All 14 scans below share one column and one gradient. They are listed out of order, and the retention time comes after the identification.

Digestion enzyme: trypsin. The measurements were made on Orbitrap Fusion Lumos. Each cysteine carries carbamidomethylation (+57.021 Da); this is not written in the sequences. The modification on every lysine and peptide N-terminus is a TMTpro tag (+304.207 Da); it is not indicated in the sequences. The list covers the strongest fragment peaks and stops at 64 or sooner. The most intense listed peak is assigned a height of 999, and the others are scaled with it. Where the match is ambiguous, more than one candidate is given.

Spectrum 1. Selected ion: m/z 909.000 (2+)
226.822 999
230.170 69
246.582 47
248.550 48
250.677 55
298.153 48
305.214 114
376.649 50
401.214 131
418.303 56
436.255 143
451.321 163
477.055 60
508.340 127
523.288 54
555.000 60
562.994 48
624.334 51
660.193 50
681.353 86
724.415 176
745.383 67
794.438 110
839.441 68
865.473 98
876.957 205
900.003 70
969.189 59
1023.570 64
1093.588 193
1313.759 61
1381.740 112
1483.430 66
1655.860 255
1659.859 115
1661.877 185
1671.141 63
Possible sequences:
- MSTGLALDSEGK (confidence 0.99)
Peak labels:
| m/z | ion |
|---|---|
| 451.321 | y1 |
| 508.340 | y2 |
| 724.415 | y4 |
| 839.441 | y5 |
| 1023.570 | y7 |
| 1381.740 | y11 |
| 436.255 | b1 |
| 523.288 | b2 |
| 624.334 | b3 |
| 681.353 | b4 |
| 794.438 | b5 |
| 865.473 | b6 |
| 1093.588 | b8 |
| 900.003 | precursor-H2O²⁺ |
| 305.214 | tag ion |
Recorded at 63.9 min

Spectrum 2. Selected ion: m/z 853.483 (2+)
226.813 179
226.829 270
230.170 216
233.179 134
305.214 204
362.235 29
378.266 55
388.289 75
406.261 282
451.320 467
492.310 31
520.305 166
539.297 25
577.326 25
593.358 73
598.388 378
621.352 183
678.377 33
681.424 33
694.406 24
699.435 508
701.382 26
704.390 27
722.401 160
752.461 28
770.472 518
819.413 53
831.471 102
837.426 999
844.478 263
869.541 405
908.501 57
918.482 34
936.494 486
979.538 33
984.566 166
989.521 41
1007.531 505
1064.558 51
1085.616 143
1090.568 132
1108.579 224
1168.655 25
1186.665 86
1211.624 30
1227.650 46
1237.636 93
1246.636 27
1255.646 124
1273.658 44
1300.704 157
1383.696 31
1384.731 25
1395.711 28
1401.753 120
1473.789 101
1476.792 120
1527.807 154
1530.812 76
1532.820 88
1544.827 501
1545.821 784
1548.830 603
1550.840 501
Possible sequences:
- TNTTDVATFK (confidence 0.99)
Peak labels:
| m/z | ion |
|---|---|
| 451.320 | y1 |
| 598.388 | y2 |
| 699.435 | y3 |
| 770.472 | y4 |
| 869.541 | y5 |
| 984.566 | y6 |
| 1085.616 | y7 |
| 1186.665 | y8 |
| 1300.704 | y9 |
| 406.261 | b1 |
| 520.305 | b2 |
| 621.352 | b3 |
| 722.401 | b4 |
| 837.426 | b5 |
| 936.494 | b6 |
| 1007.531 | b7 |
| 1108.579 | b8 |
| 1255.646 | b9 |
| 681.424 | y3-H2O |
| 752.461 | y4-H2O |
| 1168.655 | y8-H2O |
| 704.390 | b4-H2O |
| 819.413 | b5-H2O |
| 918.482 | b6-H2O |
| 989.521 | b7-H2O |
| 1090.568 | b8-H2O |
| 1237.636 | b9-H2O |
| 378.266 | a1 |
| 492.310 | a2 |
| 593.358 | a3 |
| 694.406 | a4 |
| 908.501 | a6 |
| 979.538 | a7 |
| 1227.650 | a9 |
| 844.478 | precursor-H2O²⁺ |
| 305.214 | tag ion |
Recorded at 56.2 min

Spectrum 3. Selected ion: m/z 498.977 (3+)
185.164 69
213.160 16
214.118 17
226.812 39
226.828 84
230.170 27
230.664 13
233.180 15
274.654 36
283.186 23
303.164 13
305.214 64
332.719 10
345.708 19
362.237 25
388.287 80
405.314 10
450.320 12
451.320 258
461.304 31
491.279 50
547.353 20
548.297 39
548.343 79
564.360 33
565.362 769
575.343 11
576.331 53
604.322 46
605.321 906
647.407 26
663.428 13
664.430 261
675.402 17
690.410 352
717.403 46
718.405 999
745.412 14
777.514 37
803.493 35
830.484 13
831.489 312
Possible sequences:
- GEGGILVNK (confidence 0.99)
Peak labels:
| m/z | ion |
|---|---|
| 451.320 | y1 |
| 565.362 | y2 |
| 283.186 | y2²⁺ |
| 664.430 | y3 |
| 332.719 | y3²⁺ |
| 777.514 | y4 |
| 362.237 | b1 |
| 491.279 | b2 |
| 548.297 | b3 |
| 605.321 | b4 |
| 718.405 | b5 |
| 831.489 | b6 |
| 547.353 | y2-H2O |
| 647.407 | y3-NH3 |
| 690.410 | a5 |
| 803.493 | a6 |
| 185.164 | int(LV-CO) |
| 213.160 | int(LV) |
| 214.118 | int(VN) |
| 305.214 | tag ion |
Recorded at 57.9 min

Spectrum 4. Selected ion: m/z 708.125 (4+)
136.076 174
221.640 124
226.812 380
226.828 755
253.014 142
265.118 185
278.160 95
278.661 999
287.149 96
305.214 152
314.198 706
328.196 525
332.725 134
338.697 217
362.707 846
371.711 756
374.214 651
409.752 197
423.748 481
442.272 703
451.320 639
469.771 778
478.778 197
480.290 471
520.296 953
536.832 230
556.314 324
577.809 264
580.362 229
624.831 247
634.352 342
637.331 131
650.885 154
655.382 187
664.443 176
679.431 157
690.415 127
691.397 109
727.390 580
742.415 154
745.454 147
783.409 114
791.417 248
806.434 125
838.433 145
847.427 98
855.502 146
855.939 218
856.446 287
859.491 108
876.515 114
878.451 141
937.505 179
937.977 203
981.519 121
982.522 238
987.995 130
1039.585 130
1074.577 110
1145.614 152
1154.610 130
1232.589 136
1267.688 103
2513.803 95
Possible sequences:
- HNVSLTYEQWLDYPDGRK (confidence 0.99)
Peak labels:
| m/z | ion |
|---|---|
| 451.320 | y1 |
| 664.443 | y3 |
| 332.725 | y3²⁺ |
| 876.515 | y5 |
| 1039.585 | y6 |
| 520.296 | y6²⁺ |
| 1154.610 | y7 |
| 577.809 | y7²⁺ |
| 1267.688 | y8 |
| 634.352 | y8²⁺ |
| 727.390 | y9²⁺ |
| 791.417 | y10²⁺ |
| 855.939 | y11²⁺ |
| 987.995 | y13²⁺ |
| 442.272 | b1 |
| 221.640 | b1²⁺ |
| 556.314 | b2 |
| 278.661 | b2²⁺ |
| 655.382 | b3 |
| 328.196 | b3²⁺ |
| 742.415 | b4 |
| 371.711 | b4²⁺ |
| 855.502 | b5 |
| 478.778 | b6²⁺ |
| 624.831 | b8²⁺ |
| 838.433 | b11²⁺ |
| 859.491 | y5-NH3 |
| 847.427 | y11-NH3²⁺ |
| 362.707 | b4-H2O²⁺ |
| 469.771 | b6-H2O²⁺ |
| 265.118 | int(TY) |
| 136.076 | immonium Y |
| 305.214 | tag ion |
| 856.446 | y11²⁺ iso1 |
Recorded at 70.6 min

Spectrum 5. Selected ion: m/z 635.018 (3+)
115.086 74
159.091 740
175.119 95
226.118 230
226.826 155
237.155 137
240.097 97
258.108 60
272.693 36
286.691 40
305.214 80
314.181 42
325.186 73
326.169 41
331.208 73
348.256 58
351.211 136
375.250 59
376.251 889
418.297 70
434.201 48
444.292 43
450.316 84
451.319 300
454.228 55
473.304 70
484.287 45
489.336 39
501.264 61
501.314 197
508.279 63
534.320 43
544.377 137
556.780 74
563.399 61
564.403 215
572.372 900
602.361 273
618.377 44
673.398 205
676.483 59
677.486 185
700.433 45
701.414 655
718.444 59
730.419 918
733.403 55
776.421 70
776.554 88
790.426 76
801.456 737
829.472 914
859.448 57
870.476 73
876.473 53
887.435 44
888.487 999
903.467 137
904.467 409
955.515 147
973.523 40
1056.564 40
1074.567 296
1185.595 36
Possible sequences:
- APVEQWSAGATGLGVR (confidence 0.99)
Peak labels:
| m/z | ion |
|---|---|
| 175.119 | y1 |
| 331.208 | y3 |
| 444.292 | y4 |
| 501.314 | y5 |
| 602.361 | y6 |
| 673.398 | y7 |
| 730.419 | y8 |
| 801.456 | y9 |
| 888.487 | y10 |
| 1074.567 | y11 |
| 376.251 | b1 |
| 473.304 | b2 |
| 572.372 | b3 |
| 701.414 | b4 |
| 829.472 | b5 |
| 314.181 | y3-NH3 |
| 484.287 | y5-NH3 |
| 870.476 | y10-H2O |
| 1056.564 | y11-H2O |
| 1185.595 | y12-NH3 |
| 348.256 | a1 |
| 544.377 | a3 |
| 240.097 | int(EQ-H2O) |
| 258.108 | int(EQ) |
| 326.169 | int(PVE) |
| 454.228 | int(PVEQ) |
| 159.091 | immonium W |
| 305.214 | tag ion |
Looks chimeric with: IAEDGNPQVLIK (3+), giving y1 451.319, b2 489.336, y2 564.403, b3 618.377, y3 677.486, b4 733.403, y4 776.554, b5 790.426, b6 904.467
Recorded at 68.9 min

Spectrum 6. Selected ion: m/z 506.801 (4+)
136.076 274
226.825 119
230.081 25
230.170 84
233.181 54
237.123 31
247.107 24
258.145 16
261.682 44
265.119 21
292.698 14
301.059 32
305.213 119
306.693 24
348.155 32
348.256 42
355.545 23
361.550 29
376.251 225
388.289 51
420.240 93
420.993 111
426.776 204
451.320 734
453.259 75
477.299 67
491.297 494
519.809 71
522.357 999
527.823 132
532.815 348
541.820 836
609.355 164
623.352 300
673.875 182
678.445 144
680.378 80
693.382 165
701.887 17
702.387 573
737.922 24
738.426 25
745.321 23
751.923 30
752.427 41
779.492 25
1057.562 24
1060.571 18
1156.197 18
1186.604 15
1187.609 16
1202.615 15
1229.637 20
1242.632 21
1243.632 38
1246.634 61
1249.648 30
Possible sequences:
- DKETYTGVAK (confidence 0.99)
Peak labels:
| m/z | ion |
|---|---|
| 451.320 | y1 |
| 522.357 | y2 |
| 261.682 | y2²⁺ |
| 678.445 | y4 |
| 779.492 | y5 |
| 420.240 | b1 |
| 426.776 | b2²⁺ |
| 491.297 | b3²⁺ |
| 541.820 | b4²⁺ |
| 623.352 | b5²⁺ |
| 673.875 | b6²⁺ |
| 702.387 | b7²⁺ |
| 751.923 | b8²⁺ |
| 532.815 | b4-H2O²⁺ |
| 693.382 | b7-H2O²⁺ |
| 237.123 | int(TY-CO) |
| 247.107 | int(TY-H2O) |
| 258.145 | int(TGV) |
| 265.119 | int(TY) |
| 136.076 | immonium Y |
| 305.213 | tag ion |
| 752.427 | b8²⁺ iso1 |
Recorded at 48.0 min

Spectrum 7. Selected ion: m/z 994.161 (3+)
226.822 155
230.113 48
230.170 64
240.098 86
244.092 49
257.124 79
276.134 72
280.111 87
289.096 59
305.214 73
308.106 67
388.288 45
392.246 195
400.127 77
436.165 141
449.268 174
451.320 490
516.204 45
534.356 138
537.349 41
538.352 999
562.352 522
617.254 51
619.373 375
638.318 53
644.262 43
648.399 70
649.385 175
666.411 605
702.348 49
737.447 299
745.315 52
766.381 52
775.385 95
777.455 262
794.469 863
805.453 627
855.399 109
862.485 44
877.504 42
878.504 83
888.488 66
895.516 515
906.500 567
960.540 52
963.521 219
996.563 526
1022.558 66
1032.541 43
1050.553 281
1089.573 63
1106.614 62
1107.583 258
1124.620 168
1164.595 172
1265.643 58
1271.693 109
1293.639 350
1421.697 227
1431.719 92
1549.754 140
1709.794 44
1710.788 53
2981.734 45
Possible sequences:
- SGIGWTGSGGEQQCFQTTGAQSK (confidence 0.99)
Peak labels:
| m/z | ion |
|---|---|
| 451.320 | y1 |
| 538.352 | y2 |
| 666.411 | y3 |
| 737.447 | y4 |
| 794.469 | y5 |
| 895.516 | y6 |
| 996.563 | y7 |
| 1124.620 | y8 |
| 1271.693 | y9 |
| 1431.719 | y10 |
| 392.246 | b1 |
| 449.268 | b2 |
| 562.352 | b3 |
| 619.373 | b4 |
| 805.453 | b5 |
| 906.500 | b6 |
| 963.521 | b7 |
| 1050.553 | b8 |
| 1107.583 | b9 |
| 1164.595 | b10 |
| 1293.639 | b11 |
| 1421.697 | b12 |
| 1549.754 | b13 |
| 1709.794 | b14 |
| 648.399 | y3-H2O |
| 649.385 | y3-NH3 |
| 877.504 | y6-H2O |
| 1106.614 | y8-H2O |
| 888.488 | b6-H2O |
| 1032.541 | b8-H2O |
| 1089.573 | b9-H2O |
| 534.356 | a3 |
| 777.455 | a5 |
| 878.504 | a6 |
| 1022.558 | a8 |
| 1265.643 | a11 |
| 230.113 | int(QT) |
| 244.092 | int(GGE) |
| 257.124 | int(QQ) |
| 276.134 | int(FQ) |
| 280.111 | int(CF-CO) |
| 289.096 | int(QC) |
| 308.106 | int(CF) |
| 436.165 | int(QCF) |
| 305.214 | tag ion |
| 1710.788 | b14 iso1 |
Recorded at 60.5 min

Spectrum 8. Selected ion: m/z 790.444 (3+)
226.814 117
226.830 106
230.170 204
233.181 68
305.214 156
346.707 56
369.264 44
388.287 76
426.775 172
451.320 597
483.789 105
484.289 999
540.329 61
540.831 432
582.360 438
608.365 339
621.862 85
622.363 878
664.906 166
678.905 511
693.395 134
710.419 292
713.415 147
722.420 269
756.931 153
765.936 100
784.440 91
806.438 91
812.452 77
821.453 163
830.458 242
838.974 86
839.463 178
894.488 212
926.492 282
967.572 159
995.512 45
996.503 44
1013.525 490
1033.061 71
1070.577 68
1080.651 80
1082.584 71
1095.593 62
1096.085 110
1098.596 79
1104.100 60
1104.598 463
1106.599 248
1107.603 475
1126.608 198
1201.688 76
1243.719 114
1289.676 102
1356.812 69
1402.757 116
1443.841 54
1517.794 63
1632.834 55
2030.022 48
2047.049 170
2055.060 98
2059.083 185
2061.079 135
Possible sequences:
- KDDLYLSSEQMK (confidence 0.99)
Peak labels:
| m/z | ion |
|---|---|
| 451.320 | y1 |
| 582.360 | y2 |
| 710.419 | y3 |
| 839.463 | y4 |
| 926.492 | y5 |
| 1013.525 | y6 |
| 1126.608 | y7 |
| 1289.676 | y8 |
| 1402.757 | y9 |
| 1517.794 | y10 |
| 369.264 | b1²⁺ |
| 426.775 | b2²⁺ |
| 967.572 | b3 |
| 484.289 | b3²⁺ |
| 1080.651 | b4 |
| 540.831 | b4²⁺ |
| 1243.719 | b5 |
| 622.363 | b5²⁺ |
| 1356.812 | b6 |
| 678.905 | b6²⁺ |
| 1443.841 | b7 |
| 722.420 | b7²⁺ |
| 765.936 | b8²⁺ |
| 830.458 | b9²⁺ |
| 894.488 | b10²⁺ |
| 693.395 | y3-NH3 |
| 821.453 | y4-H2O |
| 995.512 | y6-H2O |
| 996.503 | y6-NH3 |
| 713.415 | b7-H2O²⁺ |
| 756.931 | b8-H2O²⁺ |
| 784.440 | precursor-H2O³⁺ |
| 305.214 | tag ion |
Recorded at 62.5 min

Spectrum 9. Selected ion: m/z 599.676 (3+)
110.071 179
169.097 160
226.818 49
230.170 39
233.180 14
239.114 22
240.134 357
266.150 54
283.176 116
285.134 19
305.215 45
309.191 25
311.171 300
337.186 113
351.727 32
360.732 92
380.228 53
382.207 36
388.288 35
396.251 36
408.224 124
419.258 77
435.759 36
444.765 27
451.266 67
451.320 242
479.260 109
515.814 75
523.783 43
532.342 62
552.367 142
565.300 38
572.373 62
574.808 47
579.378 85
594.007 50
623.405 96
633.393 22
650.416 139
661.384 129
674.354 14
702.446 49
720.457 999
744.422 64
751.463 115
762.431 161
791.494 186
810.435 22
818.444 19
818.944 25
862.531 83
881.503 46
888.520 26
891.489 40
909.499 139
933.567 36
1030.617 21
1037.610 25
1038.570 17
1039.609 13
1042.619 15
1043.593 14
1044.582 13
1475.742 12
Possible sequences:
- NIETFHTAQK (confidence 0.99)
Peak labels:
| m/z | ion |
|---|---|
| 451.320 | y1 |
| 579.378 | y2 |
| 650.416 | y3 |
| 751.463 | y4 |
| 888.520 | y5 |
| 444.765 | y5²⁺ |
| 419.258 | b1 |
| 532.342 | b2 |
| 661.384 | b3 |
| 762.431 | b4 |
| 909.499 | b5 |
| 523.783 | b6²⁺ |
| 435.759 | y5-H2O²⁺ |
| 744.422 | b4-H2O |
| 891.489 | b5-H2O |
| 565.300 | b7-H2O²⁺ |
| 633.393 | a3 |
| 881.503 | a5 |
| 594.007 | precursor-NH3³⁺ |
| 110.071 | immonium H |
| 305.215 | tag ion |
Recorded at 49.3 min

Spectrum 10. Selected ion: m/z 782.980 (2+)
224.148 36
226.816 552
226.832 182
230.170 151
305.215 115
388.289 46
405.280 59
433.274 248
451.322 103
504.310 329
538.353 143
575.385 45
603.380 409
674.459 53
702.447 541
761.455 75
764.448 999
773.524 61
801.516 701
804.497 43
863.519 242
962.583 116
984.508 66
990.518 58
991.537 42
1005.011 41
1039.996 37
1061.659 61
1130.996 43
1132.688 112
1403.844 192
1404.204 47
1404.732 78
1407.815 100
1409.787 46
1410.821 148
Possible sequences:
- QAVVVPESK (confidence 0.99)
Peak labels:
| m/z | ion |
|---|---|
| 451.322 | y1 |
| 538.353 | y2 |
| 764.448 | y4 |
| 863.519 | y5 |
| 962.583 | y6 |
| 1061.659 | y7 |
| 1132.688 | y8 |
| 433.274 | b1 |
| 504.310 | b2 |
| 603.380 | b3 |
| 702.447 | b4 |
| 801.516 | b5 |
| 405.280 | a1 |
| 575.385 | a3 |
| 773.524 | a5 |
| 305.215 | tag ion |
Recorded at 52.6 min

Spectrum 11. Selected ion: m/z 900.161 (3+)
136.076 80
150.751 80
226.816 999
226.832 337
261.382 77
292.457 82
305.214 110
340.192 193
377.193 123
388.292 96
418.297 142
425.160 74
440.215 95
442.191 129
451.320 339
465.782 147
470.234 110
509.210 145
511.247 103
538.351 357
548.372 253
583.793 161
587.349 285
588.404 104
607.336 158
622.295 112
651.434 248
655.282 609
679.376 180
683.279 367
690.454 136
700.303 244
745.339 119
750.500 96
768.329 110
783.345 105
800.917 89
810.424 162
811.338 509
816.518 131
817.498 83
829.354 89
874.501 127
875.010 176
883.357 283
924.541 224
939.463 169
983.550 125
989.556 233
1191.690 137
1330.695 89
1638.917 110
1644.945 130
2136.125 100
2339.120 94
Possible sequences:
- INM[Oxidation]MEQVLDIPSQEVISK (confidence 0.99)
Peak labels:
| m/z | ion |
|---|---|
| 451.320 | y1 |
| 538.351 | y2 |
| 651.434 | y3 |
| 750.500 | y4 |
| 1191.690 | y8 |
| 418.297 | b1 |
| 679.376 | b3 |
| 810.424 | b4 |
| 939.463 | b5 |
| 587.349 | y8-H2O²⁺ |
| 1330.695 | b9-CH4SO |
| 442.191 | int(PSQE) |
| 305.214 | tag ion |
Recorded at 85.5 min

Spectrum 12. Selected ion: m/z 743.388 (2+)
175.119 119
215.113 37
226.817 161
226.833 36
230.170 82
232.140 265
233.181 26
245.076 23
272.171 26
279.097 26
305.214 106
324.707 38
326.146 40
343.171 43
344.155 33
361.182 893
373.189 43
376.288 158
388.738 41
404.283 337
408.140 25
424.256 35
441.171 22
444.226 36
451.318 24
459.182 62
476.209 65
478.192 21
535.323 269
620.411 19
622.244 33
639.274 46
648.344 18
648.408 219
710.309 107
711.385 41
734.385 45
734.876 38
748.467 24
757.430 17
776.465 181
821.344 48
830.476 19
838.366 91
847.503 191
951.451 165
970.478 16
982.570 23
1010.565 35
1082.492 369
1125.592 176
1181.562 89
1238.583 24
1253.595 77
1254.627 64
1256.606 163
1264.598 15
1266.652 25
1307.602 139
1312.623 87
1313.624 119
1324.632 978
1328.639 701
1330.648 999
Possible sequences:
- VMLQAYDEGR (confidence 0.99)
Peak labels:
| m/z | ion |
|---|---|
| 175.119 | y1 |
| 232.140 | y2 |
| 361.182 | y3 |
| 476.209 | y4 |
| 639.274 | y5 |
| 710.309 | y6 |
| 838.366 | y7 |
| 951.451 | y8 |
| 1082.492 | y9 |
| 404.283 | b1 |
| 535.323 | b2 |
| 648.408 | b3 |
| 776.465 | b4 |
| 847.503 | b5 |
| 1010.565 | b6 |
| 1125.592 | b7 |
| 1254.627 | b8 |
| 215.113 | y2-NH3 |
| 343.171 | y3-H2O |
| 344.155 | y3-NH3 |
| 459.182 | y4-NH3 |
| 622.244 | y5-NH3 |
| 821.344 | y7-NH3 |
| 830.476 | b5-NH3 |
| 376.288 | a1 |
| 620.411 | a3 |
| 748.467 | a4 |
| 982.570 | a6 |
| 734.385 | precursor-H2O²⁺ |
| 734.876 | precursor-NH3²⁺ |
| 245.076 | int(DE) |
| 279.097 | int(YD) |
| 373.189 | int(MLQ) |
| 408.140 | int(YDE) |
| 444.226 | int(MLQA) |
| 478.192 | int(QAYD) |
| 305.214 | tag ion |
Recorded at 60.8 min

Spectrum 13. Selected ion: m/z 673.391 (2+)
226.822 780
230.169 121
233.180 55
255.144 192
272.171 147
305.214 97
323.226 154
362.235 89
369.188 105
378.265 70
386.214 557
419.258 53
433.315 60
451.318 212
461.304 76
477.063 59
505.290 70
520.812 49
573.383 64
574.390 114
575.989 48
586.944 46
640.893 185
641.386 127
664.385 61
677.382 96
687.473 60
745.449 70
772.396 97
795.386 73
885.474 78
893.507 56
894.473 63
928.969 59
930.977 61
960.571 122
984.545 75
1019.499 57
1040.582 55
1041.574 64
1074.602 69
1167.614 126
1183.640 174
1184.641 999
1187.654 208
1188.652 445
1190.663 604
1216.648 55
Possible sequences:
- GVILTGDNPR (confidence 0.99)
Peak labels:
| m/z | ion |
|---|---|
| 272.171 | y2 |
| 386.214 | y3 |
| 772.396 | y7 |
| 885.474 | y8 |
| 984.545 | y9 |
| 362.235 | b1 |
| 461.304 | b2 |
| 574.390 | b3 |
| 687.473 | b4 |
| 960.571 | b7 |
| 1074.602 | b8 |
| 255.144 | y2-NH3 |
| 369.188 | y3-NH3 |
| 433.315 | a2 |
| 664.385 | precursor-H2O²⁺ |
| 305.214 | tag ion |
Recorded at 51.7 min

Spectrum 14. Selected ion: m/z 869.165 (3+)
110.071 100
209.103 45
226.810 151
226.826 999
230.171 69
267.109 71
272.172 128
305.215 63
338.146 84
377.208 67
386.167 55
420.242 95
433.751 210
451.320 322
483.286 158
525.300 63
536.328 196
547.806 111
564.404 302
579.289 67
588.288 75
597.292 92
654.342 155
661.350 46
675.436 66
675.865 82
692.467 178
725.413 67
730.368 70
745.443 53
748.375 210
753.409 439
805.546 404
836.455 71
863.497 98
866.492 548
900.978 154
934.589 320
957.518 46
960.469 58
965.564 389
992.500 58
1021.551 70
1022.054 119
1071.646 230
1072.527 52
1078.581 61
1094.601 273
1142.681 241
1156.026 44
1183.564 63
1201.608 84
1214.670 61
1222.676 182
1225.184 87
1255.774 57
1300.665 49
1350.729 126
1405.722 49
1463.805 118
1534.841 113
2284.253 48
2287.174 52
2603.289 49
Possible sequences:
- GYEVIVEQQIAHELQLK (confidence 0.99)
Peak labels:
| m/z | ion |
|---|---|
| 451.320 | y1 |
| 564.404 | y2 |
| 692.467 | y3 |
| 805.546 | y4 |
| 934.589 | y5 |
| 1071.646 | y6 |
| 536.328 | y6²⁺ |
| 1142.681 | y7 |
| 1255.774 | y8 |
| 525.300 | b2 |
| 654.342 | b3 |
| 753.409 | b4 |
| 866.492 | b5 |
| 965.564 | b6 |
| 1094.601 | b7 |
| 1222.676 | b8 |
| 1350.729 | b9 |
| 1463.805 | b10 |
| 1534.841 | b11 |
| 836.455 | b12²⁺ |
| 900.978 | b13²⁺ |
| 957.518 | b14²⁺ |
| 1021.551 | b15²⁺ |
| 675.436 | y3-NH3 |
| 725.413 | a4 |
| 863.497 | precursor-NH3³⁺ |
| 209.103 | int(AH) |
| 267.109 | int(HE) |
| 338.146 | int(AHE) |
| 386.167 | int(EQQ) |
| 110.071 | immonium H |
| 305.215 | tag ion |
| 1022.054 | b15²⁺ iso1 |
Recorded at 87.2 min